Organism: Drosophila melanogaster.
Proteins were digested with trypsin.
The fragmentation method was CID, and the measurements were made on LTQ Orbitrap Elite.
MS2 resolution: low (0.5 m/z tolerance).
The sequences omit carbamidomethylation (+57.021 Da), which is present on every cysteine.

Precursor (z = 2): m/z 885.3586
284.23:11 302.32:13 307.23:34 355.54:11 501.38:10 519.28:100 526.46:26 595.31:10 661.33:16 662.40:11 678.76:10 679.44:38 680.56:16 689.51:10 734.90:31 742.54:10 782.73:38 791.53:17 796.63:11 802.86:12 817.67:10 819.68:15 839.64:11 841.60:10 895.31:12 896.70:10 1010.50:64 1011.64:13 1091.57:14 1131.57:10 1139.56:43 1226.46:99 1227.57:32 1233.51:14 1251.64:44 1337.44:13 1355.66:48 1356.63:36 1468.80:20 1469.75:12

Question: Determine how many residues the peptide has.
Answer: Its length is 15 residues.

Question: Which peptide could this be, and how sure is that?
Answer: TSLLESEDSECPDCK
Estimated probability: 99%

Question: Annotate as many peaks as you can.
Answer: 519.28 y4, 1226.46 y10, 1010.50 y8, 1355.66 y11, 1251.64 b11, 1139.56 y9, 679.44 y5, 1356.63 y11 isotope, 307.23 y2, 1227.57 y10 isotope, 734.90 y12(2+), 526.46 b5-H2O, 1468.80 y12, 791.53 y13(2+), 680.56 y5 isotope, 661.33 y5-H2O, 1091.57 b10, 1011.64 y8 isotope, 302.32 b3, 1469.75 y12 isotope, 284.23 b3-H2O, 501.38 y4-H2O, 742.54 b7-H2O

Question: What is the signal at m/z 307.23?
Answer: m/z 307.23: y2, the last 2 residues (CK), charge 1+.

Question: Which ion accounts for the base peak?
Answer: The peak at m/z 519.28 belongs to y4, i.e. the last 4 residues (PDCK), charge 1+.

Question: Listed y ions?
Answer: y2, y4, y5, y8, y9, y10, y11, y12 and y13.

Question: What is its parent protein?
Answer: Something that sticks like glue, isoform A (snama, Q9XZ21), residues 244 to 258.